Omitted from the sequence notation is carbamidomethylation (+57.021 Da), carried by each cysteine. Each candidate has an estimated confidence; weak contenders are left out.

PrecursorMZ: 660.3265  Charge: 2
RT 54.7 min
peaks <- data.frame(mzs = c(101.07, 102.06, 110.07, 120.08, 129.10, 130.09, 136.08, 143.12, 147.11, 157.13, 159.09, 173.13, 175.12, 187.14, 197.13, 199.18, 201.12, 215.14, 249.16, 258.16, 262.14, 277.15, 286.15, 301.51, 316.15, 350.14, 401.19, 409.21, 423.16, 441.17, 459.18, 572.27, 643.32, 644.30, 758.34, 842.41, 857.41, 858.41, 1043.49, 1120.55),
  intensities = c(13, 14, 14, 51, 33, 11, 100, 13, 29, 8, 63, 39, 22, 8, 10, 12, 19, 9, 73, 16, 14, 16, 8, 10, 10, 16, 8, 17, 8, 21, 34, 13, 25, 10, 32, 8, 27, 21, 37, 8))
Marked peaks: 147.11 y1 +K, 262.14 y2 +D, 409.21 y3 +F, 572.27 y4 +Y, 643.32 y5 +A, 758.34 y6 +D, 857.41 y7 +V, 1043.49 y8 +W, 277.15 b2 +LY, 129.10 y1-H2O, 130.09 y1-NH3, 249.16 a2, 120.08 imm(F), 136.08 imm(Y), 159.09 imm(W)
Ranked matches:
1. LYWVDAYFDK - 99%
Calculated mass: 1318.6234 Da; Mass error: +11.4 ppm; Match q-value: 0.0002; Protein's organism: Homo sapiens; Precursor neutral mass: 1318.638 Da

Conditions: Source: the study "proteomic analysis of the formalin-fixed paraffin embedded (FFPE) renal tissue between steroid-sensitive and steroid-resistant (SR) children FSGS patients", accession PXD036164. Species: Homo sapiens. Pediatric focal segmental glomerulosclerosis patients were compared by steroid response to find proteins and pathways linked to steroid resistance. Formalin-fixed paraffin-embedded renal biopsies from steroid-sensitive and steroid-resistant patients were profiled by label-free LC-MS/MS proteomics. Sample details: material: kidney biopsy, formalin-fixed paraffin-embedded; clinical group: focal segmental glomerulosclerosis (children). Proteolysis was carried out with trypsin. MS2 spectra: HCD, acquired on Q Exactive HF.